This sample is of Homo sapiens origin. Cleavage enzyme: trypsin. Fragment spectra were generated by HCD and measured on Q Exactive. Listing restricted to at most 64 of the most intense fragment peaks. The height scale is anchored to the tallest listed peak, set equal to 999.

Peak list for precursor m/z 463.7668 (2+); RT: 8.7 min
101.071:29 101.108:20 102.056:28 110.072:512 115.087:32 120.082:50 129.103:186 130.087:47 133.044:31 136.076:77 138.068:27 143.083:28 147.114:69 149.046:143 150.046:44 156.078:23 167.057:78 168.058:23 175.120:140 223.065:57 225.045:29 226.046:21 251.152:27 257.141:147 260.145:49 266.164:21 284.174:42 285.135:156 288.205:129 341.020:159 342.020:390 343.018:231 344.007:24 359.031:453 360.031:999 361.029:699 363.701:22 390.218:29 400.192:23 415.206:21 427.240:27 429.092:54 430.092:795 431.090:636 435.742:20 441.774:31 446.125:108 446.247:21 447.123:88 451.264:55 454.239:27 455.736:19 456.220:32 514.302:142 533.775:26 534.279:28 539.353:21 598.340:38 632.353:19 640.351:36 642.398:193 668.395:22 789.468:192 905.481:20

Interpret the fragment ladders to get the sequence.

Precursor record: m/z 463.7668 | charge 2+ | neutral mass 925.519 Da.

y series from the C-terminal end, starting value H2O + H+ (19.018):
y1 175.120: +156.102 = R
y2 288.205: +113.085 = L/I
y4 514.302: +226.097 = possibly E + P (order not shown)
y5 642.398: +128.096 = K
y6 789.468: +147.070 = F
Last y ion to MH+: 137.06 = H

These steps get as far as HFK{226.097}LR, leaving the gaps open. Any L could be I.

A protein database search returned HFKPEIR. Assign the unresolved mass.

The gap of 226.097 is PE, calculated 226.095.
The whole peptide comes to 925.513 Da, against 925.519 measured.

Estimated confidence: 95%
Fragment matches:
- 101.11: Imm-K
- 102.06: Imm-E
- 110.07: Imm-H
- 120.08: Imm-F
- 175.12: y1
- 257.14: a2
- 285.14: b2
- 288.21: y2
- 514.30: y4
- 642.40: y5
- 789.47: y6